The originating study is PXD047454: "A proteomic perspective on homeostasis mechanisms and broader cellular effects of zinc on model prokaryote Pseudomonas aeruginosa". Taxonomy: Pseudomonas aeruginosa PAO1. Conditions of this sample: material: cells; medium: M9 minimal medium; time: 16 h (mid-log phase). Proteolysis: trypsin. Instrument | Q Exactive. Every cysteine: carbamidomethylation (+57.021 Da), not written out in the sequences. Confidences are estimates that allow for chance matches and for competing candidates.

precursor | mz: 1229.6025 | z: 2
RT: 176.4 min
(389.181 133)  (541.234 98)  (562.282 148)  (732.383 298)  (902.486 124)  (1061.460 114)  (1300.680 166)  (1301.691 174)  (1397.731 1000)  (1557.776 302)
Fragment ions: 562.282 = y6; 732.383 = y8 +GI; 902.486 = y10 +GI; 1300.680 = y14; 1397.731 = y15 +P; 1557.776 = y16 +C; 1301.691 = y14 iso1
Potential peptides:
1. TVPTMGAGWCPPGMLGIGIGGTAEK | 0.90
Modifications: only the fixed ones | Calculated monoisotopic mass: 2457.1855 Da | Share of listed intensity explained: 87% | Bonds covered: 6 of 24 | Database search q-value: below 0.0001 | Measured neutral mass: 2457.190 Da | Order not shown by the fragments: T1-W9, P12-L15, G16-I17, G18-I19, G20-K25